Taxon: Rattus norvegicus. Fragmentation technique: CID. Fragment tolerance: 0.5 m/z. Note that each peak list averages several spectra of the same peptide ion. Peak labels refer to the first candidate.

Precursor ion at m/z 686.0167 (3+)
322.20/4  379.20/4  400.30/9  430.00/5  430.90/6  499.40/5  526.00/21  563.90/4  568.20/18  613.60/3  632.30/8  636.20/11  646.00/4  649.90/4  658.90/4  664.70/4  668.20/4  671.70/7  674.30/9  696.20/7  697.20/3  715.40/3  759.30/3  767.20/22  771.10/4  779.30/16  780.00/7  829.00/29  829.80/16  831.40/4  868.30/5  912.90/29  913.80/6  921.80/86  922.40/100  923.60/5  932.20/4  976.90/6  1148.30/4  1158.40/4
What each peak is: 322.20 (y2) | 379.20 (y3) | 400.30 (b3) | 526.00 (y4) | 613.60 (y12^2) | 636.20 (b12-18^2) | 696.20 (y6) | 697.20 (y6 isotope) | 759.30 (b6) | 767.20 (y7) | 779.30 (y15^2) | 829.00 (y16^2) | 912.90 (y17-18^2) | 922.40 (y17^2) | 1158.40 (b11-18)
Potential peptides:
- NVWVFLATSGTLAGIM(+15.99)GM(+15.99)R [99%]
Modified residues: oxidation on M16 and oxidation on M18
Intensity explained: 53%
From protein: Transmembrane protein 14C (Tmem14c, Q924P2)
Protein positions: 62-80
Organism: Rattus norvegicus
Residues the ladder does not order: N1-V2, F5-L6, T8-L12, G14-I15, M18-R19